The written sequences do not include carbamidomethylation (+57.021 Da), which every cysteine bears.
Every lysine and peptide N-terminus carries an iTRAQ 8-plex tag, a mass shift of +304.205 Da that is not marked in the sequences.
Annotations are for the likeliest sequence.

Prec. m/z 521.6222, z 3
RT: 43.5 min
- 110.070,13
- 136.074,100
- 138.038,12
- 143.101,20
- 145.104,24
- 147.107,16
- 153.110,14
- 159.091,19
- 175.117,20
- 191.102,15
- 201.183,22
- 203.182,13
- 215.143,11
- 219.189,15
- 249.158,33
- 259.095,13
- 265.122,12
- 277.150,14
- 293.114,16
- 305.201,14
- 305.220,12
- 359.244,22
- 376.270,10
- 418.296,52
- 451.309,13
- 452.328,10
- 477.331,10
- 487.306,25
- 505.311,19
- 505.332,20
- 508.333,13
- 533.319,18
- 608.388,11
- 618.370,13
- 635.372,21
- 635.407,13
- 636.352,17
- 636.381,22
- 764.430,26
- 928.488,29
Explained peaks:
y1+ +R: 175.117
y3+ +IA: 359.244
y6+ +EIY: 764.430
b1+ +L: 418.296
b2+ +S: 505.332
b3+ +M: 636.381
b5+ +YE: 928.488
b3-H2O+: 618.370
a2+: 477.331
a3+: 608.388
immonium Y: 136.074
Call: LSMYEIYIAR, firm
Molecular formula: C65[13C]7H115N16[15N]O19S
Theoretical neutral mass: 1561.8481 Da
Precursor error: -2.1 ppm
Explained intensity: 41%
Backbone bonds with an ion: 7 of 9
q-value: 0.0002

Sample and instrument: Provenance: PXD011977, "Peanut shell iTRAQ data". Sample species: Arachis hypogaea. Sample conditions: run type: fraction series; material: shell; extract: high-pH reversed-phase peptide fraction; itraq channels: mixed treatment conditions. Proteins were proteolysed with trypsin. Analysis was carried out on TripleTOF 5600.